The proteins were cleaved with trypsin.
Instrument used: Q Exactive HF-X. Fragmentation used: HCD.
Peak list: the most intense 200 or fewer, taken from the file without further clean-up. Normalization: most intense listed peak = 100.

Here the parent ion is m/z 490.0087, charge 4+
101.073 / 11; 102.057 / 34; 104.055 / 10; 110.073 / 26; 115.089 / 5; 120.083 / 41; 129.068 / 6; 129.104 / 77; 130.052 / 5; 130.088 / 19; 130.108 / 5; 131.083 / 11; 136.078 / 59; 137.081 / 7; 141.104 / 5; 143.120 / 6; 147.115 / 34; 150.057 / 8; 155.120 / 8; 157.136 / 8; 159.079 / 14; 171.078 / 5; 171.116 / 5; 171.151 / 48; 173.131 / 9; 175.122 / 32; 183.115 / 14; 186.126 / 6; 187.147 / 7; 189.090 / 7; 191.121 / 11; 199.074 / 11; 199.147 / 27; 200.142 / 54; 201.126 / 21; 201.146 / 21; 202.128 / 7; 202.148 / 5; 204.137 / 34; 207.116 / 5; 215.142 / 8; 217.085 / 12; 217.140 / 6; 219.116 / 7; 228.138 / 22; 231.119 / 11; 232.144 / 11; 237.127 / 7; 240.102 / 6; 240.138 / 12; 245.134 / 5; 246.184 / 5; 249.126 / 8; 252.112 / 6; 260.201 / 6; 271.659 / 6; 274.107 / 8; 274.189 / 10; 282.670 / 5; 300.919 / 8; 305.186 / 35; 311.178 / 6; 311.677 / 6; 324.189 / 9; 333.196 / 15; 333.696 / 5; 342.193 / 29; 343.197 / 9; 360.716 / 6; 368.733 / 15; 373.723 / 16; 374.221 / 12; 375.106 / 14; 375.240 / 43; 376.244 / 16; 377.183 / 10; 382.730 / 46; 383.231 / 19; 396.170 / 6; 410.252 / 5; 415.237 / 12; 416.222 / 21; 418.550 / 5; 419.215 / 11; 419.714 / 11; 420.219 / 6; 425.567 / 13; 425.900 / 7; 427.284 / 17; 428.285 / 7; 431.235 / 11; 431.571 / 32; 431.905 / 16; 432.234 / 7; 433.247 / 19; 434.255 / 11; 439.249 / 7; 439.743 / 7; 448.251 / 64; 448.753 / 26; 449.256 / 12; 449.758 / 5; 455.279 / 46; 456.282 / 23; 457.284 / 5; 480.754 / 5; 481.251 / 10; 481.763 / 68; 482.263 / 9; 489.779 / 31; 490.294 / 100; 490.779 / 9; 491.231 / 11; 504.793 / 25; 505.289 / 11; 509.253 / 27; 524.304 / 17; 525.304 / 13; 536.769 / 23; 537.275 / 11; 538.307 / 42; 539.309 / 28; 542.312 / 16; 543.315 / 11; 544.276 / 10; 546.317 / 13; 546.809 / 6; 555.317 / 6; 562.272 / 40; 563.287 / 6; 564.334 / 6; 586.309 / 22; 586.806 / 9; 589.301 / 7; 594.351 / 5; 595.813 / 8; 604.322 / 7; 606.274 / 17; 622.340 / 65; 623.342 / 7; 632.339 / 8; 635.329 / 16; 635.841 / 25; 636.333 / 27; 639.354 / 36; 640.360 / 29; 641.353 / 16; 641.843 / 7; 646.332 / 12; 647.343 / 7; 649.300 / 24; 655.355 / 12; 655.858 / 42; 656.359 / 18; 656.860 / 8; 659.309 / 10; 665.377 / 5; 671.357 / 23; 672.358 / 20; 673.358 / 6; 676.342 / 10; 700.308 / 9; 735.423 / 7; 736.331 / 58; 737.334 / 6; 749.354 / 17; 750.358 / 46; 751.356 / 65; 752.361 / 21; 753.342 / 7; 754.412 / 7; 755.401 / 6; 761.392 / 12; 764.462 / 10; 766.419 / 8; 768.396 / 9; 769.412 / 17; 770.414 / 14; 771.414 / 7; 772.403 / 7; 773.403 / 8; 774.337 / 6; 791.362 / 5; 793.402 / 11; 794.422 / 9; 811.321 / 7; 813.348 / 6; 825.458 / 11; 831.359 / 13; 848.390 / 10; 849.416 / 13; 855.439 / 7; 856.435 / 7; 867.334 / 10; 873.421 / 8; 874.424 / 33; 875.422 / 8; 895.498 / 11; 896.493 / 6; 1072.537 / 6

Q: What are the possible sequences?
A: KQGIHTVMLTGDNEQTGK - 0.99

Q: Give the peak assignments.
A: 147.115: y1; 204.137: y2; 305.186: y3; 433.247: y4; 676.342: y6; 791.362: y7; 848.390: y8; 564.334: b5; 282.670: b5(2+); 665.377: b6; 333.196: b6(2+); 382.730: b7(2+); 895.498: b8; 448.251: b8(2+); 504.793: b9(2+); 555.317: b10(2+); 129.104: y1-18; 130.088: y1-17; 186.126: y2-18; 415.237: y4-18; 416.222: y4-17; 544.276: y5-18; 659.309: y6-17; 774.337: y7-17; 831.359: y8-17; 240.138: b2-17; 120.083: b2-18(2+); 546.317: b5-18; 324.189: b6-18(2+); 373.723: b7-18(2+); 439.249: b8-18(2+); 546.809: b10-17(2+); 632.339: b12-18(2+); 274.107: int. TGD; 101.073: immonium Q; 102.057: immonium E; 104.055: immonium M; 110.073: immonium H; 130.108: y1-18+i; 333.696: b6(2+)+i; 374.221: b7-18(2+)+i; 383.231: b7(2+)+i; 434.255: y4+i; 448.753: b8(2+)+i; 449.256: b8(2+)+2i; 449.758: b8(2+)+3i

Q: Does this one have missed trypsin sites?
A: n = 1; after K1.

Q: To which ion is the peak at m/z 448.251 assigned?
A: Peak m/z 448.251 -> b8(2+): the first 8 residues (KQGIHTVM), charge 2+.

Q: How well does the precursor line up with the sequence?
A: The expected m/z is 490.0006, making the error +16.4 ppm.

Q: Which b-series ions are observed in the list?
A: b5, b6, b7, b8, b9 and b10.